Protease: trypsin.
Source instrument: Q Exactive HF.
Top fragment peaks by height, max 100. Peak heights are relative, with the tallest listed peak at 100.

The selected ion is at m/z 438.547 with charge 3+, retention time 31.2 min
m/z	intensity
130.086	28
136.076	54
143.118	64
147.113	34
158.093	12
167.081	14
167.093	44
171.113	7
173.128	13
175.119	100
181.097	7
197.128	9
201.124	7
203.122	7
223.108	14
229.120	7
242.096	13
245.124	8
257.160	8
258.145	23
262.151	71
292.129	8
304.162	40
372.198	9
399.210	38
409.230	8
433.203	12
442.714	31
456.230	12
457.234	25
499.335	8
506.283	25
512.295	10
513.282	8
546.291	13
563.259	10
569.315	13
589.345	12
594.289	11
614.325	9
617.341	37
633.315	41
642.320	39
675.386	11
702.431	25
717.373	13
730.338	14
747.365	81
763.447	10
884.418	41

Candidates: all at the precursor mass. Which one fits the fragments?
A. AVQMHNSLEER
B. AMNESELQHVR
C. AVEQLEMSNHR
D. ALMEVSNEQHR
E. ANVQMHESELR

The answer is A, AVQMHNSLEER. Matched b and y ions per candidate: 9 for A, 1 for B, 2 for C, 1 for D and 2 for E.

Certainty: almost certain
Ion assignments: 143.118 is a2; 158.093 is y1-NH3; 171.113 is b2; 173.128 is SL-CO internal; 175.119 is y1; 201.124 is SL internal; 304.162 is y2; 433.203 is y3; 442.714 is y7(2+); 546.291 is y4; 563.259 is y9-H2O(2+); 633.315 is y5; 730.338 is y6-NH3; 747.365 is y6; 884.418 is y7